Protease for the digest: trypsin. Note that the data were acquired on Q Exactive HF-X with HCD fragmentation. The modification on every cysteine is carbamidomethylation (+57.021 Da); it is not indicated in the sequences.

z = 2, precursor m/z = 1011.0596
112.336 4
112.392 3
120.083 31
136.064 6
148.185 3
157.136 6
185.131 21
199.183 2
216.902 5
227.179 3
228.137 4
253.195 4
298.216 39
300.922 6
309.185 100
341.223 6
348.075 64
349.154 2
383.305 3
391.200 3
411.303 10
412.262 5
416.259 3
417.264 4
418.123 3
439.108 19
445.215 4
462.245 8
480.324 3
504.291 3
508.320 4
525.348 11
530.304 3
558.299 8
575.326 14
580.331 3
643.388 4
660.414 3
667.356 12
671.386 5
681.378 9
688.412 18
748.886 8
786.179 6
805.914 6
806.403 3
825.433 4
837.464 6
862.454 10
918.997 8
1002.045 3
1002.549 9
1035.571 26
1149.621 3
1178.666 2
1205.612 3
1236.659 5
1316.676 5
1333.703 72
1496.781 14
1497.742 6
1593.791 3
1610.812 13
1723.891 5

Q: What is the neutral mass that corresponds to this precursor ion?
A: 2020.105 Da; that is (m/z − 1.00728) times 2.

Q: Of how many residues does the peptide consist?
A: Residue count: 18.

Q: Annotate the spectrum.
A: 157.136 = a2; 185.131 = b2; 199.183 = internal II-28; 227.179 = internal II; 228.137 = internal LN; 298.216 = b3; 341.223 = internal ILN; 383.305 = a4; 391.200 = internal LNY; 411.303 = b4; 417.264 = y3; 504.291 = internal ILNY; 508.320 = b5-17; 525.348 = b5; 580.331 = y4; 660.414 = a6; 667.356 = y12(2+); 671.386 = b6-17; 681.378 = y5; 688.412 = b6; 748.886 = y13(2+); 805.914 = y14(2+); 837.464 = y7; 862.454 = y15(2+); 918.997 = y16(2+); 1002.045 = precursor-18(2+); 1002.549 = precursor-17(2+); 1035.571 = y9; 1149.621 = y10; 1236.659 = y11; 1316.676 = y12-17; 1333.703 = y12; 1496.781 = y13; 1593.791 = y14-17; 1610.812 = y14; 1723.891 = y15

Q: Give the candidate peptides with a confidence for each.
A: AIILNYPSNPTGVTYNRK (0.99)

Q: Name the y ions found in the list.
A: y3, y4, y5, y7, y9, y10, y11, y12, y13, y14, y15 and y16.